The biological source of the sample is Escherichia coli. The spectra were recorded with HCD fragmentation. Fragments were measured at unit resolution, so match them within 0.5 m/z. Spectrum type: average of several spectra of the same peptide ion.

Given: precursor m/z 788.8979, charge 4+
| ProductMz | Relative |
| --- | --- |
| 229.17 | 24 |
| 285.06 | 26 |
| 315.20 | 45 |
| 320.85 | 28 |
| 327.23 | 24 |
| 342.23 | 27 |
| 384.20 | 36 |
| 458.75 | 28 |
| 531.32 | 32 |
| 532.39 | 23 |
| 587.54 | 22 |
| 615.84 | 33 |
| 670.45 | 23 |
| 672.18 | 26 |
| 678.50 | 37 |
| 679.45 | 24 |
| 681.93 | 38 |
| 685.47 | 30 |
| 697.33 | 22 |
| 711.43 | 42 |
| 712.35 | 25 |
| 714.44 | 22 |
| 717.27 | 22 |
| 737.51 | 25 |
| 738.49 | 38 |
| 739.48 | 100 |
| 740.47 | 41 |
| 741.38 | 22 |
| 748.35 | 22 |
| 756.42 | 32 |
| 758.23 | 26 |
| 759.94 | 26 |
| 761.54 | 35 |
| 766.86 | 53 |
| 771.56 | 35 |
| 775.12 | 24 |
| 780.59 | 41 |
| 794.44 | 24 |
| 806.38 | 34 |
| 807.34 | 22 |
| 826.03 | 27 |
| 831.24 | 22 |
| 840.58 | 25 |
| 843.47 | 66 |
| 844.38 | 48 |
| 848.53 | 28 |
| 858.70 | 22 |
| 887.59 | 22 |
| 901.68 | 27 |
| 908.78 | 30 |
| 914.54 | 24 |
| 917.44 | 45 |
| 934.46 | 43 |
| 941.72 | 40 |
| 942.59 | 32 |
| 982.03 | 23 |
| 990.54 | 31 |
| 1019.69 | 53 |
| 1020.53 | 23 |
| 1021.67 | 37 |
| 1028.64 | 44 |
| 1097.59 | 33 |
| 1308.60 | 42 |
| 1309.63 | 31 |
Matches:
  RPLLC[+57.0215]VPGKPMLLGFSDSSYQQFFHEV: 99%
Modified residues: carbamidomethylation on C5
Explained intensity: 40%
Source protein: Protein YffB (yffB, P24178)
Taxon: Escherichia coli
Order taken from the database: R1-C5, P7-K9, P10-L12, S16-D17, H25-V27
Assigned peaks: 384.20 [y3], 531.32 [y4], 678.50 [y5], 806.38 [y6], 934.46 [y7], 1097.59 [y8], 737.51 [y12^2], 320.85 [b5^2], 739.48 [b6], 1021.67 [b9], 681.93 [b12^2], 738.49 [b13^2], 766.86 [b14^2], 840.58 [b15^2], 941.72 [b17^2], 1028.64 [b19^2], 826.03 [b22^3], 229.17 [y2-H2O], 758.23 [b14-H2O^2], 1019.69 [b19-H2O^2], 740.47 [b6+i], 807.34 [y6+i]